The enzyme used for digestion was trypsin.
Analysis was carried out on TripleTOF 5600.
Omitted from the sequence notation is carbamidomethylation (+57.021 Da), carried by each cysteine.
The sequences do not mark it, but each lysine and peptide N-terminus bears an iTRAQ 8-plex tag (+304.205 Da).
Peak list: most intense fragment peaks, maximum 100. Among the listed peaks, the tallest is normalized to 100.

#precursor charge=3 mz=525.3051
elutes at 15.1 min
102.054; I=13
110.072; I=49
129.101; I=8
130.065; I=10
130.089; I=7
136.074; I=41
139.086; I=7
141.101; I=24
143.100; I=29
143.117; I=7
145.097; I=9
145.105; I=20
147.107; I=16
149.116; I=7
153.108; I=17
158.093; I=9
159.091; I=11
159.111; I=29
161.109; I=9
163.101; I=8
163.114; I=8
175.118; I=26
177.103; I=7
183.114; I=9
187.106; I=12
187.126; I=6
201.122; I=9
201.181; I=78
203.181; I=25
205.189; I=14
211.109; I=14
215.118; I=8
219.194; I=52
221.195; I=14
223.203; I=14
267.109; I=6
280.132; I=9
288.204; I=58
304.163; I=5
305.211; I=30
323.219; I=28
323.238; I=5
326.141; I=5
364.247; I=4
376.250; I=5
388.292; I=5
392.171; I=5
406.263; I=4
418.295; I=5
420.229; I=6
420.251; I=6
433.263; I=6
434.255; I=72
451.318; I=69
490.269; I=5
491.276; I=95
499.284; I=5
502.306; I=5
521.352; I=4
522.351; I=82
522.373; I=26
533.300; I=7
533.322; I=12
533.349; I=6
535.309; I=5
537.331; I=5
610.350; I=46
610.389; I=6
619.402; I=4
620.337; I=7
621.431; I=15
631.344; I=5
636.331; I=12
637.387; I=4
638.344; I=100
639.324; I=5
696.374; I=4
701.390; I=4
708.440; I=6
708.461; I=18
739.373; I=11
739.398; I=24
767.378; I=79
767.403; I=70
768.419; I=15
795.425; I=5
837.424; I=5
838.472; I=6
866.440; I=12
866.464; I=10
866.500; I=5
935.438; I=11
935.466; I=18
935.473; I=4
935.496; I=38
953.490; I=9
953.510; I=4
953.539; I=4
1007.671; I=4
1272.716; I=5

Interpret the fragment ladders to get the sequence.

In neutral form, the 3+ precursor at m/z 525.3051 has a mass of 1572.893 Da.

Start at 19.018 (water plus a proton) and follow the y series from the C-terminus:
y1 451.318: +432.300 = K(+304.21)
y2 522.351: +71.033 = A
y3 621.431: +99.080 = V
y4 708.461: +87.030 = S
Delta (MH+ - last y): 865.44 = a gap, left open

b series, reading in from the N-terminus, initial value a proton (1.007):
b1 434.255: +433.248 = E with the terminal +304.21
b2 491.276: +57.021 = G
b3 638.344: +147.068 = F
b4 767.378: +129.034 = E
b5 866.464: +99.086 = V
b6 953.490: +87.026 = S
Last b ion to MH+ minus water: 602.40 = a gap, left open

Calculated mass 1572.897 Da; matched peptide EGFEVSVAK.

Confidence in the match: 0.99
Peak identities: 638.344 is b3, 491.276 is b2, 522.351 is y2, 767.378 is b4, 434.255 is b1, 451.318 is y1, 610.350 is a3, 305.211 is cleaved tag, 708.461 is y4, 621.431 is y3, 102.054 is imm. E, 533.322 is y7-H2O²⁺, 866.464 is b5, 953.490 is b6, 620.337 is b3-H2O, 935.473 is b6-H2O, 406.263 is a1